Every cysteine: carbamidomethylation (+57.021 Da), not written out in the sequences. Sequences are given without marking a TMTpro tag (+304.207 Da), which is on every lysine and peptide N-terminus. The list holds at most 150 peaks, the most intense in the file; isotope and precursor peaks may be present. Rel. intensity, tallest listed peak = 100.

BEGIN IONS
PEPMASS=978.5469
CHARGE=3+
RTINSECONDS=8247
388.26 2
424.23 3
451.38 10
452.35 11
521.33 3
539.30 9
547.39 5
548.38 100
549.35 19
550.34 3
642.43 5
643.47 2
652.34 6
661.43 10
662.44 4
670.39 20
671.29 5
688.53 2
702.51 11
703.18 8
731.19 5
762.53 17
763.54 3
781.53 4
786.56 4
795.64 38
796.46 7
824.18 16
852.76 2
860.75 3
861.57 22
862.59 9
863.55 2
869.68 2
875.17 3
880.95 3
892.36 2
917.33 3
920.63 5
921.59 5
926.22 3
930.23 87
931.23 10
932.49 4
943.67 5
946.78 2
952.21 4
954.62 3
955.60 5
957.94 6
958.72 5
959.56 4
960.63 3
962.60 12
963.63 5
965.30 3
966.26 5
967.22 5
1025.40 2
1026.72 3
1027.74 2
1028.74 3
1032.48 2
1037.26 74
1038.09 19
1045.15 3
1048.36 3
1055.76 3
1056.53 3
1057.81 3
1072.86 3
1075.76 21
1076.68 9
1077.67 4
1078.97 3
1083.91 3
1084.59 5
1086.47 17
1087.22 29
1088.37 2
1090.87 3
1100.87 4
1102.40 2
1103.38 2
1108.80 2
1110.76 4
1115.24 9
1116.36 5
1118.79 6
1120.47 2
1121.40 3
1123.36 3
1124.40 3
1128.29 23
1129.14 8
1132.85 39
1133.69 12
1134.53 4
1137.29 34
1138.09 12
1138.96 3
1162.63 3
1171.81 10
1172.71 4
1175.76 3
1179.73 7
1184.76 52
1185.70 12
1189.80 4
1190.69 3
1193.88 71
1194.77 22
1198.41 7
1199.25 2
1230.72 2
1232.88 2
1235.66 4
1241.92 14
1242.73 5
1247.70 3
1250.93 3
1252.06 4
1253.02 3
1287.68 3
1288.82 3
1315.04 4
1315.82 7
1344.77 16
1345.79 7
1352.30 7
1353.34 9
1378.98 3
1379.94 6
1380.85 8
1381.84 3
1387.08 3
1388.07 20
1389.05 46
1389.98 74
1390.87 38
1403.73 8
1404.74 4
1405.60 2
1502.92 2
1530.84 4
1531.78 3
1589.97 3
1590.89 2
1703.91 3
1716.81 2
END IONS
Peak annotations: {"451.38": "y1", "548.38": "y2", "661.43": "y3", "762.53": "y4", "861.57": "y5", "1075.76": "y7", "1287.68": "y9", "1344.77": "y10", "1530.84": "y12", "1132.85": "y16^2", "1241.92": "y18^2", "452.35": "b1", "539.30": "b2", "670.39": "b3", "1403.73": "b7", "702.51": "b7^2", "1589.97": "b9", "795.64": "b9^2", "824.18": "b10^2", "930.23": "b12^2", "1037.26": "b14^2", "1086.47": "b15^2", "1137.29": "b16^2", "1193.88": "b17^2", "521.33": "b2-H2O", "652.34": "b3-H2O", "1128.29": "b16-H2O^2", "1184.76": "b17-H2O^2", "549.35": "y2 M+1", "662.44": "y3 M+1", "671.29": "b3 M+1", "763.54": "y4 M+1", "862.59": "y5 M+1", "1076.68": "y7 M+1", "1288.82": "y9 M+1", "1345.79": "y10 M+1", "1404.74": "b7 M+1", "1531.78": "y12 M+1", "1590.89": "b9 M+1"}
Best match: FSMPGFKGEGPDVDVTLPK [99%]
Modifications: only the fixed ones
Chemical formula: C116[13C]21H216N24[15N]6O37S
Theoretical neutral mass: 2932.6190 Da
Precursor mass error: -0.0 ppm
Bonds covered: 12 of 18
Taxon: Homo sapiens
Precursor neutral mass: 2932.619 Da
Order not shown by the fragments: P4-K7, G8-E9, P11-D12, V13-D14

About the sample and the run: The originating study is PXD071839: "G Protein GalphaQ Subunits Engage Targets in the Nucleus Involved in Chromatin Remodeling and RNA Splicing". Source species: Homo sapiens. Conditions of this sample: strain: HEK293A; material: cells; extract: streptavidin pulldown of biotinylated proteins; multiplexed conditions: Galphaq(Q209L)-TurboID, Galphaq(wild type)-TurboID, TurboID-CaaX control. Digestion enzyme: trypsin. Mass spectrometer: Orbitrap Fusion. Fragmentation method: CID. Fragment masses are of low resolution, good to about 0.5 m/z.